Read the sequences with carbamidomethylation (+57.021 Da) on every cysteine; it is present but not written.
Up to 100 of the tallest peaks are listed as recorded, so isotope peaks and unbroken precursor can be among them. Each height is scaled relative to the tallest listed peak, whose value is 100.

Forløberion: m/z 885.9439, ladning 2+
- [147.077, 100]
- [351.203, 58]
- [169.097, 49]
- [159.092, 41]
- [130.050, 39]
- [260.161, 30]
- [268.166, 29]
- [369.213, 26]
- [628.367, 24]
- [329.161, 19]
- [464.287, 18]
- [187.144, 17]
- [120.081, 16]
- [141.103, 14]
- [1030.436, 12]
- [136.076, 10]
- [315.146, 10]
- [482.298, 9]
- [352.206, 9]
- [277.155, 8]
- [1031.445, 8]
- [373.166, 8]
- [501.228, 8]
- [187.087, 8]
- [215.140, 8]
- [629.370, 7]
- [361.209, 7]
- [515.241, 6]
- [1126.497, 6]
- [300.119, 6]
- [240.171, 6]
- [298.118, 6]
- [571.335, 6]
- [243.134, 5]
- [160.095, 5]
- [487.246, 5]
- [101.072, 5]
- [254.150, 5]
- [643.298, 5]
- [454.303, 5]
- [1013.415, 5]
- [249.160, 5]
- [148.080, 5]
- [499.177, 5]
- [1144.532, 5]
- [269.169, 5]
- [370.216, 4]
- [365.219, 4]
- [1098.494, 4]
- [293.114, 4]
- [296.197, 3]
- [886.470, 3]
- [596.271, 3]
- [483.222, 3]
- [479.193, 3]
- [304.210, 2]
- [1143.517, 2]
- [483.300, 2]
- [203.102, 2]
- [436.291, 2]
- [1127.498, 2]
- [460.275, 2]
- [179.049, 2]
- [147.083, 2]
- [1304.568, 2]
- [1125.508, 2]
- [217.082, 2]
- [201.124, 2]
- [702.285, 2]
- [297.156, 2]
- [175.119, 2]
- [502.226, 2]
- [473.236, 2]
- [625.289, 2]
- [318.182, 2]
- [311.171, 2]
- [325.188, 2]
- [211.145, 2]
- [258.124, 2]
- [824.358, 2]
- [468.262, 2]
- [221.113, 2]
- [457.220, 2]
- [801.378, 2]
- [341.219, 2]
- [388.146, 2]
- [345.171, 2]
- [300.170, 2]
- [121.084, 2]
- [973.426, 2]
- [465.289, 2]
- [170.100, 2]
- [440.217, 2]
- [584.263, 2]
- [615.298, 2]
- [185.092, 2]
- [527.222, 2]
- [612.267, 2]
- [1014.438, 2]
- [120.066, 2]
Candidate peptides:
1) AAWWQSENGIPAVTIQ, confident, 99%
Error: -0.2 ppm
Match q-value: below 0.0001
Precursor neutral mass: 1769.873 Da
Specificity: one end was not made by the enzyme
Peak assignments: y1 147.08; y2 260.16; y3 361.21; y4 460.28; y6 628.37; b3 329.16; b4 515.24; b5 643.30; b9 1030.44; b10 1143.52; y1-NH3 130.05; y2-NH3 243.13; b5-H2O 625.29; b9-NH3 1013.42; b10-H2O 1125.51; b10-NH3 1126.50; a4 487.25; internal PA-CO 141.10; internal PA 169.10; internal TI-CO 187.14; internal VT 201.12; internal IP 211.15; internal TI 215.14; internal SE 217.08; internal AW 258.12; internal GIP 268.17; internal WQ 315.15; internal WW-CO 345.17; internal PAVT 369.21; internal WW 373.17; internal SENG 388.15; internal PAVTI 482.30; internal WWQ 501.23; immonium Q 101.07; immonium W 159.09; y1 isotope 148.08; immonium W isotope 160.10; internal PA isotope 170.10; internal GIP isotope 269.17; internal PAVT isotope 370.22; internal PAVTI isotope 483.30; internal WWQ isotope 502.23; y6 isotope 629.37; b9 isotope 1031.45; b10-NH3 isotope 1127.50

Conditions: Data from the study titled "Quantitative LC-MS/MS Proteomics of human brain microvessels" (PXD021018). Taxon: Homo sapiens. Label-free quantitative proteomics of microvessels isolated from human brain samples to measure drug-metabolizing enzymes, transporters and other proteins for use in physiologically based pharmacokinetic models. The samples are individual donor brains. Protein cleavage by trypsin. The fragmentation method was HCD, and the measurements were made on Q Exactive HF.